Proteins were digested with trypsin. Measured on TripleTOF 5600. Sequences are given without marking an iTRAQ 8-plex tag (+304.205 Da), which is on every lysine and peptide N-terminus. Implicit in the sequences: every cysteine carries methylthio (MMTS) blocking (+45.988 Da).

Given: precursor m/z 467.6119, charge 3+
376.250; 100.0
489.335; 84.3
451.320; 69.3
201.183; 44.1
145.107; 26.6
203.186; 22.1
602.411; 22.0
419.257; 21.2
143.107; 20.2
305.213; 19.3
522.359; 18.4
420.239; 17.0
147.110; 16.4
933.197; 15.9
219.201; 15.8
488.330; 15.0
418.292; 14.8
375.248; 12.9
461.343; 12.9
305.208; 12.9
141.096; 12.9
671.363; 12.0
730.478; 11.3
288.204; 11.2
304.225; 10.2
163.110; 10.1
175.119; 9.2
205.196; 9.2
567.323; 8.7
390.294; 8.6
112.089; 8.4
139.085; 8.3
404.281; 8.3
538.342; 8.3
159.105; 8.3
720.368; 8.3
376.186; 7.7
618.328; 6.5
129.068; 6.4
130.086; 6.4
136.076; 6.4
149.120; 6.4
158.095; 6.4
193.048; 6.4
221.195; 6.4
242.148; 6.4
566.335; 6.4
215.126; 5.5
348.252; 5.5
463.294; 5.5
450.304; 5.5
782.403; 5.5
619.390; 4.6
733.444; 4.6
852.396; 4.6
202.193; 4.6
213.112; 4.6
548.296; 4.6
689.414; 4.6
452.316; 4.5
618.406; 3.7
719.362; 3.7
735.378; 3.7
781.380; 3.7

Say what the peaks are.
305.213: whole tag, 348.252: a1+, 376.250: b1+, 451.320: y1+, 461.343: a2+, 489.335: b2+, 522.359: y2+, 602.411: b3+, 671.363: y3+, 730.478: b4+

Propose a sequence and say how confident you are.
ALIQCAK, 0.98

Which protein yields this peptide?
Vinculin (VCL, P18206), residues 1014 to 1020.

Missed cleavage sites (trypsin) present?
Zero.

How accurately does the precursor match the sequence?
Expected m/z 467.6120; deviation -0.2 ppm.